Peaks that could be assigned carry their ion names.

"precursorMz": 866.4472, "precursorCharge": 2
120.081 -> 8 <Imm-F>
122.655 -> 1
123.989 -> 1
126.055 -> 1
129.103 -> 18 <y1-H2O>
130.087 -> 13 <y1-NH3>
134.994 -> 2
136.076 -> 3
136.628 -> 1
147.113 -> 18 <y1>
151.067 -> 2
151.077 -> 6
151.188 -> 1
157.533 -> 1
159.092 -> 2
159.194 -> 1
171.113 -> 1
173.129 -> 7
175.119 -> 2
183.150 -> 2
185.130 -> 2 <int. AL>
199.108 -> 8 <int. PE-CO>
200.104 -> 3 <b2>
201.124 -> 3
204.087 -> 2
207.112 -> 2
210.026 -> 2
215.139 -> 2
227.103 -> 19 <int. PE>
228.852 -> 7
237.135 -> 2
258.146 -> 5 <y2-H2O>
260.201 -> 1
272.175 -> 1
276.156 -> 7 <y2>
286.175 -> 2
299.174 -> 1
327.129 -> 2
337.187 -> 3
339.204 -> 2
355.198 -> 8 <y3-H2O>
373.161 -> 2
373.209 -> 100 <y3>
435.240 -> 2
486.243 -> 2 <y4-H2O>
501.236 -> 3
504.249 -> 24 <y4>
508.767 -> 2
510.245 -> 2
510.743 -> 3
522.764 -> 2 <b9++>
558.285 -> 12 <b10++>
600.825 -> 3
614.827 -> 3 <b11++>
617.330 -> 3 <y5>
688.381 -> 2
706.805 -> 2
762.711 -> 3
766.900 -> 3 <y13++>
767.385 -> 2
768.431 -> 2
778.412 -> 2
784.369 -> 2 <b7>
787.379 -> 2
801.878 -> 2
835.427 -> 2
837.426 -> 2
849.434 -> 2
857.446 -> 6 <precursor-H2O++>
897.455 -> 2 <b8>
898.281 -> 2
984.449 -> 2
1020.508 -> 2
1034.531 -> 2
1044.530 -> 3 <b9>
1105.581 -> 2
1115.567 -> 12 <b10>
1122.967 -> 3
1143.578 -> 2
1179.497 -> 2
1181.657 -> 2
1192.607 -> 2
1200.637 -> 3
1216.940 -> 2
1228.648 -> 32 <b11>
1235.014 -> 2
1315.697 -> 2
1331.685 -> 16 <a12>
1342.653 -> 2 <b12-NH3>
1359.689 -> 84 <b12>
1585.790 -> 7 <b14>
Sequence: AQNNAERIFALMPEK, probability 0.99
Modifications: none
Chemical formula: C75H122N22O23S
Monoisotopic mass: 1730.8774 Da
Precursor mass error: +1.4 ppm
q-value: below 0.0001
From protein: Small ribosomal subunit protein mS39 (Ptcd3, Q14C51)
Position in protein: 239-253
Precursor neutral mass: 1730.880 Da
Order not shown by the fragments: A1-Q2, N3-R7

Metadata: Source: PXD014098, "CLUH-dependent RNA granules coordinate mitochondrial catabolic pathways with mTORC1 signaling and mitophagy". This sample is of Mus musculus origin. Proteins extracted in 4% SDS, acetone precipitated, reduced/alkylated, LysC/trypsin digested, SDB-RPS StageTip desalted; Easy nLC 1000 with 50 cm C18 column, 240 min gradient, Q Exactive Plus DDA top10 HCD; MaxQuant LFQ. The sample: material: primary hepatocytes; genotype: liver-specific Cluh knockout. Protease: trypsin. Which fragmentation method? HCD.